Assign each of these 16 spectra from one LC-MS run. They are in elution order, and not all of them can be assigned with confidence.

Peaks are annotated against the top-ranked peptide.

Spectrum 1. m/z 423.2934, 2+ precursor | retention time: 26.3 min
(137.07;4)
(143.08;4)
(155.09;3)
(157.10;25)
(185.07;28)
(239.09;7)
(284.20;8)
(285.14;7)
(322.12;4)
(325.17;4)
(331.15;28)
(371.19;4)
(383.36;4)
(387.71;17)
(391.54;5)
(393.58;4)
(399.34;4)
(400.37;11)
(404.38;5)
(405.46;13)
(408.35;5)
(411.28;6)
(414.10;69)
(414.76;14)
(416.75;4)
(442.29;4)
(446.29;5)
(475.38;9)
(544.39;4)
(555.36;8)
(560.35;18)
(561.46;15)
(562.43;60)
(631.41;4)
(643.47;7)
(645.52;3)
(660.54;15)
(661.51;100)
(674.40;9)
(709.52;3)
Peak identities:
137.07: y1-H2O+
155.09: y1+
157.10: a2+
185.07: b2+
284.20: b3+
331.15: y6++
371.19: b4+
387.71: y7++
404.38: y3+
414.10: p-H2O++
442.29: b5+
475.38: y4+
544.39: y5-H2O+
555.36: b6+
562.43: y5+
643.47: y6-H2O+
661.51: y6+
674.40: b7-NH3+
Top hit: ALVSALK(+8)K(+8)
Estimated probability: 0.99
Not ruled out: none
Error: +0.7 ppm | Bonds covered: 7 of 7 | Source protein: Dihydrolipoyllysine-residue acetyltransferase component of pyruvate dehydrogenase complex (pdhC, Q59821) | Residues: 264-271

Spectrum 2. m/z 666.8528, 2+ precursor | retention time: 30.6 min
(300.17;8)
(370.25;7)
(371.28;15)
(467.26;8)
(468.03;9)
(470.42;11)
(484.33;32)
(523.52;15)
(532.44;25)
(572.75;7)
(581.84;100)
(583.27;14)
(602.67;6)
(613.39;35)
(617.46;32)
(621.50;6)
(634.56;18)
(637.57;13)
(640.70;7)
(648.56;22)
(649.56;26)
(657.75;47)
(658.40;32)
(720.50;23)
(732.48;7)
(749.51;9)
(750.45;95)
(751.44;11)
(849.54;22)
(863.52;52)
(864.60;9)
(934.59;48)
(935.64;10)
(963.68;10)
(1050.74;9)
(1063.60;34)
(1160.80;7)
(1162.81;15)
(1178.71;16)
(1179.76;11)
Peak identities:
370.25: y3+
371.28: a4+
467.26: y4-NH3+
468.03: y8++
470.42: b5+
484.33: y4+
523.52: y9-H2O++
532.44: y9++
581.84: y10++
613.39: y5+
617.46: y11++
657.75: p-H2O++
720.50: b7+
732.48: y6-H2O+
750.45: y6+
751.44: y6+ isotope
849.54: b8+
863.52: y7+
864.60: y7+ isotope
934.59: y8+
935.64: y8+ isotope
963.68: b9+
1050.74: b10+
1063.60: y9+
1160.80: b11-H2O+
1162.81: y10+
1178.71: b11+
1179.76: b11+ isotope
Top hit: VAVEALHENSQK(+8)
Estimated probability: 0.99
Not ruled out: none
Error: -1.1 ppm | Bonds covered: 11 of 11 | Source protein: Chaperonin GroEL (groEL, A6QIM7) | Residues: 125-136

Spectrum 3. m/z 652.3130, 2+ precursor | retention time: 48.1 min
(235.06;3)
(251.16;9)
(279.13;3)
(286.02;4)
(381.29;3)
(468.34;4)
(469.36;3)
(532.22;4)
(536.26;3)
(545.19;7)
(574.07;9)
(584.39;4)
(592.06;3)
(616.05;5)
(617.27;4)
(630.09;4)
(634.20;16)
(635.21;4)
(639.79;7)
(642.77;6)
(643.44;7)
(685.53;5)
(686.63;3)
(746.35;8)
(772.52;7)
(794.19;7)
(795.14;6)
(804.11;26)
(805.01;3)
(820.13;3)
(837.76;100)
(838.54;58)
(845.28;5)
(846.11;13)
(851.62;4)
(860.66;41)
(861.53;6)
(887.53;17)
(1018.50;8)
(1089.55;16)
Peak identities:
532.22: b5+
584.39: y5+
643.44: p-H2O++
685.53: y6+
772.52: y7+
887.53: y8+
1018.50: y9+
1089.55: y10+
Top hit: TIAMDSTDGVQR(+10)
Estimated probability: 0.90
Not ruled out: none
Error: +0.1 ppm | Bonds covered: 6 of 11 | Source protein: ATP synthase subunit beta (atpD, A6QIU7) | Residues: 58-69

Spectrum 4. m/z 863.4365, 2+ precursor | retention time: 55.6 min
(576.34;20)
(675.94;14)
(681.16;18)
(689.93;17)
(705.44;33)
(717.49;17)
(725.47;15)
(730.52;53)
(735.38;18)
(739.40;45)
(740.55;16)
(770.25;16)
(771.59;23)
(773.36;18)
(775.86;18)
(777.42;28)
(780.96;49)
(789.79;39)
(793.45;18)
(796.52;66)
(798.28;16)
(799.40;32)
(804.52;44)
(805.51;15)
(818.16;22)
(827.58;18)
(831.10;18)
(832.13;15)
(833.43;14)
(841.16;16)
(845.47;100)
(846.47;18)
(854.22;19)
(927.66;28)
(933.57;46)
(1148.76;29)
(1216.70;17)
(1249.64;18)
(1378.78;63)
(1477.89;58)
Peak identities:
576.34: b6+
689.93: b13++
705.44: b7+
739.40: b14++
777.42: y14++
793.45: y7+
804.52: b8+
805.51: b8+ isotope
933.57: b9+
1148.76: b11+
1249.64: b12+
1378.78: b13+
1477.89: b14+
Top hit: TAK(+8)PVAEVESQTEVTE
Estimated probability: 0.99
Not ruled out: none
Error: +1.4 ppm | Bonds covered: 9 of 15 | Source protein: DNA-directed RNA polymerase subunit beta' (rpoC, P60284) | Residues: 1192-1207

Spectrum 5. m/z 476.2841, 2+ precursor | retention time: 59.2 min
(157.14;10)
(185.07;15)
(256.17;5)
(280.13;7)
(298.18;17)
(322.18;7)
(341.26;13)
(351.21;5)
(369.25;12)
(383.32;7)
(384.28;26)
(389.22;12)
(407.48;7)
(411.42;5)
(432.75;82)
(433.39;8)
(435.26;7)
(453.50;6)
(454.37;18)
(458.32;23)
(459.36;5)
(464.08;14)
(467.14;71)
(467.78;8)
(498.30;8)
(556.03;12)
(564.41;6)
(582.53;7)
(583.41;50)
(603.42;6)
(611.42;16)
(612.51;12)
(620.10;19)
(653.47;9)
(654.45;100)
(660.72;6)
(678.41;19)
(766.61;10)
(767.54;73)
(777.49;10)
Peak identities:
157.14: a2+
185.07: b2+
280.13: b3-H2O+
298.18: b3+
341.26: y3+
351.21: b4-H2O+
369.25: b4+
384.28: y7++
432.75: y8++
454.37: y4+
467.14: p-H2O++
498.30: b5+
583.41: y5+
611.42: b6+
654.45: y6+
767.54: y7+
Top hit: SPLAEISVK(+8)
Estimated probability: 0.99
Not ruled out: none
Error: +0.9 ppm | Bonds covered: 6 of 8 | Source protein: HTH-type transcriptional regulator SarZ (sarZ, Q99RP3) | Residues: 107-115

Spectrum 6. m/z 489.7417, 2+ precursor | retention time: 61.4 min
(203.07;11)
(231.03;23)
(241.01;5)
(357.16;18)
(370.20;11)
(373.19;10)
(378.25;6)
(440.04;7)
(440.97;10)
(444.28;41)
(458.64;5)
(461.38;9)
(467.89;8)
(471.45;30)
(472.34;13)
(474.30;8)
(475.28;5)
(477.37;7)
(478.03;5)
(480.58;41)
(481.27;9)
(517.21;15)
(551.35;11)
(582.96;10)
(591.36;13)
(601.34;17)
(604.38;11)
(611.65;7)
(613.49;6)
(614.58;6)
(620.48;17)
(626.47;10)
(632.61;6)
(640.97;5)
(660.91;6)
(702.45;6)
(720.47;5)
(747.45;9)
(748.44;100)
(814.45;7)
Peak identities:
231.03: a2+
241.01: b2-H2O+
357.16: y3+
370.20: b3-H2O+
444.28: y4+
480.58: p-H2O++
517.21: b4-H2O+
591.36: y5+
702.45: y6-H2O+
720.47: y6+
814.45: b7-H2O+
Top hit: EEEFSPLK
Estimated probability: 0.90
Not ruled out: none
Error: -1.8 ppm | Bonds covered: 4 of 7

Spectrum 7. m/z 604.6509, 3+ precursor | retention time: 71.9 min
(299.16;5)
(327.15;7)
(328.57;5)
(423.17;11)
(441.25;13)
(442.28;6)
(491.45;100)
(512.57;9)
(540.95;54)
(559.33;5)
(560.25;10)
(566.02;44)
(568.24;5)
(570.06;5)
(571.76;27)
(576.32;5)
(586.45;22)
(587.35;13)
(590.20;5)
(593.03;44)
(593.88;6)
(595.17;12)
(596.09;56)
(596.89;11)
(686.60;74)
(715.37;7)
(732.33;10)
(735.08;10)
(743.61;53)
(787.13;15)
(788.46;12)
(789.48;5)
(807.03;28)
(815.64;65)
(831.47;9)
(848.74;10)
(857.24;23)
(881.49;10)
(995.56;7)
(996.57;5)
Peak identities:
299.16: a4+
327.15: b4+
423.17: b5-H2O+
441.25: b5+
491.45: y8++
540.95: y9++
570.06: b11-H2O++
576.32: a6+
596.09: y10-H2O++
686.60: y11++
715.37: b7-NH3+
732.33: b7+
743.61: y12++
787.13: y13++
815.64: y14++
831.47: b8+
Top hit: (+26)-VGGSNYQVPVEVRPER
Estimated probability: 0.85
Not ruled out: none
Error: -1.0 ppm | Bonds covered: 6 of 15 | Source protein: Small ribosomal subunit protein uS7 (rpsG, A6QEJ8) | Residues: 80-95

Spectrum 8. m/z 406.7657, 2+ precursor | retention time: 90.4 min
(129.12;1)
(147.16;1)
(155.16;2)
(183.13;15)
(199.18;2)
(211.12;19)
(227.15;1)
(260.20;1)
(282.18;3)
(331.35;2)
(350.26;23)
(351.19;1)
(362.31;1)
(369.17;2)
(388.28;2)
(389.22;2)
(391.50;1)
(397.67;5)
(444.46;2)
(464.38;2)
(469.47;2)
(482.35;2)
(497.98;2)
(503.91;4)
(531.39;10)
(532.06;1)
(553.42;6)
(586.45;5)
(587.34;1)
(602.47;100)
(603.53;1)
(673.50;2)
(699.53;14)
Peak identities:
147.16: y1+
183.13: a2+
211.12: b2+
260.20: y2+
282.18: b3+
369.17: b4+
444.46: y4+
464.38: b5-H2O+
482.35: b5+
531.39: y5+
553.42: b6+
602.47: y6+
603.53: y6+ isotope
Top hit: (+26)-IAASLALK
Estimated probability: 0.70
Not ruled out: none

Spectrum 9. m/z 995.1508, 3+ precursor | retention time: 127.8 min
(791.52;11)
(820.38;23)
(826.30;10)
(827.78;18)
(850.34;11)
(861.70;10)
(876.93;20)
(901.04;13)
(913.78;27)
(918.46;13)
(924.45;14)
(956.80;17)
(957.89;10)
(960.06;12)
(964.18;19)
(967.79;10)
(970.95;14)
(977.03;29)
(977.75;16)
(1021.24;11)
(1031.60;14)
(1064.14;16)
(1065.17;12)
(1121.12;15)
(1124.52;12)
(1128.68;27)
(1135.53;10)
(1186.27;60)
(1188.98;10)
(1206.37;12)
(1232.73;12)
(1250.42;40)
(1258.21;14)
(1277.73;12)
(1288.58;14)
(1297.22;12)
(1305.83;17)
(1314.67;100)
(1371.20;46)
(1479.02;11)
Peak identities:
820.38: y13++
876.93: y22+++
913.78: y15++
918.46: y7+
964.18: y16++
977.03: b17++
1031.60: y8+
1064.14: y18++
1128.68: y19++
1186.27: y20++
1250.42: y21++
1314.67: y22++
1371.20: y23++
Top hit: ELIEQDESITSVLTK(+8)EELDEC(cam)FDPK(+8)
Estimated probability: 0.90
Not ruled out: none
Error: +2.3 ppm | Bonds covered: 11 of 24 | Source protein: Adenylosuccinate lyase (purB, Q99SX9) | Residues: 391-415

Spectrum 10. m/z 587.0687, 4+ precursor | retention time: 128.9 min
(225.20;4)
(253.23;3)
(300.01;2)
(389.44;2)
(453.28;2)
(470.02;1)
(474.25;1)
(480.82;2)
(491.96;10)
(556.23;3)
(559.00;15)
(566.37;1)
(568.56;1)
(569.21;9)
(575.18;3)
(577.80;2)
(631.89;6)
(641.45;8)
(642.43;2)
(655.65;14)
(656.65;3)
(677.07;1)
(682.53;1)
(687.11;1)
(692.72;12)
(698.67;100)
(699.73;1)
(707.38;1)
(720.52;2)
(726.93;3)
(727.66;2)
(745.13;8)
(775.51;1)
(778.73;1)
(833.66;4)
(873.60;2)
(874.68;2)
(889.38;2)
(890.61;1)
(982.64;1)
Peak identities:
225.20: a2+
253.23: b2+
453.28: b4+
491.96: y9++
556.23: y15+++
569.21: b15+++
631.89: y17+++
641.45: y6+
642.43: y6+ isotope
655.65: y18+++
692.72: y19-H2O+++ or y19-NH3+++
698.67: y19+++
720.52: y13++
833.66: y15++
Top hit: (+26)-ILEAINPEKDVDGFHPINIGK
Estimated probability: 0.85
Not ruled out: none
Error: +1.3 ppm | Bonds covered: 7 of 20 | Source protein: Bifunctional protein FolD (folD, A6QFS2) | Residues: 109-129

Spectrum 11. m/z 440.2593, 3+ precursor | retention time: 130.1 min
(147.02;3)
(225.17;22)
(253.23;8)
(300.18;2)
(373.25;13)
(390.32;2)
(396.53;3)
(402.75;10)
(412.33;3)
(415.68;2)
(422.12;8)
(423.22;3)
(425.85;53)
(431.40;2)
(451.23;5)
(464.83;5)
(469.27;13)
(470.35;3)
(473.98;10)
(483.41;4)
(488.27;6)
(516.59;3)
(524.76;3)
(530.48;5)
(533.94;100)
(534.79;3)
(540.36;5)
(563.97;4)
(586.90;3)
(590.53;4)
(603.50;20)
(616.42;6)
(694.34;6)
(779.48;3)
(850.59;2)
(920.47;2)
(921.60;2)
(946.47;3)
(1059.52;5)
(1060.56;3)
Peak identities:
147.02: y1+
225.17: a2+
253.23: b2+
373.25: y3+
390.32: y6++
425.85: y7++
451.23: b4-H2O+
464.83: b8-H2O++
469.27: b4+
473.98: b8++
483.41: y8++
488.27: y4+
524.76: y9-H2O++
530.48: b9++
533.94: y9++
540.36: b5+
586.90: b10++
590.53: y10++
616.42: y5+
779.48: y6+
850.59: y7+
946.47: b8+
1059.52: b9+
1060.56: b9+ isotope
Top hit: (+26)-LLTDAYKDLLK
Estimated probability: 0.85
Not ruled out: none
Error: +1.3 ppm | Bonds covered: 10 of 10 | Source protein: Foldase protein PrsA (prsA, A6QI23) | Residues: 271-281

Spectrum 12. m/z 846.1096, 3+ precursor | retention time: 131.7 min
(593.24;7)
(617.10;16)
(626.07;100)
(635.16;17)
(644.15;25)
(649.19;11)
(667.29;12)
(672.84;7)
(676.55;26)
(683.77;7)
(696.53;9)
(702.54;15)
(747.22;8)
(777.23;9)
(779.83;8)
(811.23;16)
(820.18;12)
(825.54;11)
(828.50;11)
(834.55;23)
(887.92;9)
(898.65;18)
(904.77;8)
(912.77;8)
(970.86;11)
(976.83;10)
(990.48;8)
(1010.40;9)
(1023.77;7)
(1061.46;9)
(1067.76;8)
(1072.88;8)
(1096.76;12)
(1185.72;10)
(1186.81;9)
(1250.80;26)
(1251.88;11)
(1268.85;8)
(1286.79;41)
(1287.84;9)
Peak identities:
617.10: y12-H2O++
626.07: y12++
644.15: b10++
676.55: y13++
702.54: y6+
811.23: b14-H2O++
820.18: b14++
828.50: b6-H2O+
898.65: y8+
1096.76: y10+
1185.72: b9+
1186.81: b9+ isotope
1250.80: y12+
1251.88: y12+ isotope
1268.85: b10-H2O+
1286.79: b10+
1287.84: b10+ isotope
Top hit: (+26)-MYYHQPLLLTPGPTPVPDAIMR
Estimated probability: 0.25
Not ruled out: none

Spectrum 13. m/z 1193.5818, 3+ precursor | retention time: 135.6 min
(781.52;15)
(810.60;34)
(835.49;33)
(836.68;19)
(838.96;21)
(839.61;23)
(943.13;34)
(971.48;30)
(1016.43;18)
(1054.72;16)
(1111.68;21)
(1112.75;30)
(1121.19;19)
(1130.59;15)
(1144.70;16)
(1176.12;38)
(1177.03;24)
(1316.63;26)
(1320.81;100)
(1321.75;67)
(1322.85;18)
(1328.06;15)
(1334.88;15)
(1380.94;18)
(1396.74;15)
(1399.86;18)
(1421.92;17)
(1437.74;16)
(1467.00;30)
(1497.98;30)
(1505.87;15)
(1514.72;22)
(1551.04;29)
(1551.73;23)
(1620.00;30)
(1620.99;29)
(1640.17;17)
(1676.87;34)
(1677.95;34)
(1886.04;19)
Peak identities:
781.52: y6+
810.60: y14++
838.96: y15++
1016.43: y19++
1316.63: b12-NH3+
1320.81: y11+
1321.75: y11+ isotope
1421.92: y12+
1437.74: y26++
1514.72: b29++
1620.00: y14+
1620.99: y14+ isotope
1676.87: y15+
1677.95: y15+ isotope
Top hit: QTAAQFGDFHVMVNNAGLGPTTPIDTITEEQFK isolated at M+1
Estimated probability: 0.85
Not ruled out: none
Bonds covered: 8 of 32 | Source protein: Diacetyl reductase [(S)-acetoin forming] (butA, P66775) | Residues: 74-106

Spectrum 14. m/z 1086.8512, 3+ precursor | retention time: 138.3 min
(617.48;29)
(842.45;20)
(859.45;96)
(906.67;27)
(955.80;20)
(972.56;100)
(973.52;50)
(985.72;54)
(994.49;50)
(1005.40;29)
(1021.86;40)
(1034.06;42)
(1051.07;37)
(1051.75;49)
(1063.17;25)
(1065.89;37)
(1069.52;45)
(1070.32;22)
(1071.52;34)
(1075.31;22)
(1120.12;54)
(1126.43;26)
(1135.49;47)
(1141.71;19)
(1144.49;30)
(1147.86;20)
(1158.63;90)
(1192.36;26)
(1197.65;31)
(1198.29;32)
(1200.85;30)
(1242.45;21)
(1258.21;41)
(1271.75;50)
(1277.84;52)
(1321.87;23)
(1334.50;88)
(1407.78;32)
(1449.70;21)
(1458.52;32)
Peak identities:
617.48: y5+
842.45: y7-NH3+
859.45: y7+
972.56: y8+
973.52: y8+ isotope
985.72: b18-H2O++
994.49: b18++
1005.40: y17++
1051.07: b19++
1071.52: y9+
1135.49: b11+
1144.49: b21++
1158.63: y10+
1197.65: y21++
1200.85: b22++
1271.75: y11+
1277.84: y22++
1321.87: b24++
1334.50: y23++
1407.78: y24++
1458.52: y25++
Top hit: AGNTTFLC(cam)GVNDDR(+10)VDEILSVINQTC(cam)GNR(+10)
Estimated probability: 0.99
Not ruled out: none
Error: +0.3 ppm | Bonds covered: 13 of 28 | Source protein: Uncharacterized protein (NWMN_0447, A0A0H3K740) | Residues: 39-67

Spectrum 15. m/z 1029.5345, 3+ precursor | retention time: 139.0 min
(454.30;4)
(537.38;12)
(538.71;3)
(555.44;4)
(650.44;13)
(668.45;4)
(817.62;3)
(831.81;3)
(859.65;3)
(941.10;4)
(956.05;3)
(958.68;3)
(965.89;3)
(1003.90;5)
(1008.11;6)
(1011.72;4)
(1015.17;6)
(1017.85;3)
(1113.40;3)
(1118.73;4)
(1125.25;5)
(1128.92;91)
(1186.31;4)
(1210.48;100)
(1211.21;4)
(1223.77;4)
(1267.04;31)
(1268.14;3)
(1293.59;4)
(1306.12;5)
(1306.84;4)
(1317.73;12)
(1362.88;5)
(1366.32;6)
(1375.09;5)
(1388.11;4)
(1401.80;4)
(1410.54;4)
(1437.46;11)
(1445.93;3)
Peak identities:
454.30: b5+
537.38: b6-H2O+
555.44: b6+
650.44: b7-H2O+
668.45: b7+
956.05: y16++
1128.92: y19++
1210.48: y20++
1267.04: y21++
1375.09: y23++
1410.54: y24++
1445.93: y25++
Top hit: (+26)-VAAADTIYPFTQAENVWLPNKNDIIEK
Estimated probability: 0.35
Not ruled out: none

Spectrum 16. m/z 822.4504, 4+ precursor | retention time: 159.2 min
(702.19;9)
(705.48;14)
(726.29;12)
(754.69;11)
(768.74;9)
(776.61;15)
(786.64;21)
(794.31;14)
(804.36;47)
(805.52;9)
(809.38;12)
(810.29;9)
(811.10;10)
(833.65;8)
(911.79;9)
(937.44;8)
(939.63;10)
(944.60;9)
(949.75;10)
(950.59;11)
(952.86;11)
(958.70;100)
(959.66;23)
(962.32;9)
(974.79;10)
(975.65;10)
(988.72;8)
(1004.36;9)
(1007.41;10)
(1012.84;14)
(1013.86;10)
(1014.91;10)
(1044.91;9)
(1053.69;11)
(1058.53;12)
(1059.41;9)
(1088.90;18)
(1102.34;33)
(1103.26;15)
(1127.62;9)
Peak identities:
705.48: y7+
776.61: y8+
811.10: y16++
833.65: b16++
958.70: y10-NH3+
959.66: y10-NH3+ isotope
975.65: y10+
1088.90: y11+
1127.62: b11+
Top hit: GNQFPEGVNALSPQIIIGAQYIQAAGVAFALK isolated at M+1
Estimated probability: 0.75
Not ruled out: none

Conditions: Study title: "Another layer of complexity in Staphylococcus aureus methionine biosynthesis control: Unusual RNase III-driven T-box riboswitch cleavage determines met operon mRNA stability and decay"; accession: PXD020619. The sample analysed here came from Staphylococcus aureus subsp. aureus str. Newman. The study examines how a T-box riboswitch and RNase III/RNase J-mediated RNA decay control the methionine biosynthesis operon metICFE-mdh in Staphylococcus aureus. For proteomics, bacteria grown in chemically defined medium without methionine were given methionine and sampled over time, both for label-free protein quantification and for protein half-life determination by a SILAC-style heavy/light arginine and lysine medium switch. The peptides result from digestion with trypsin. MS2 fragmentation method: CID. Low-resolution MS/MS; allow 0.5 m/z on fragment masses.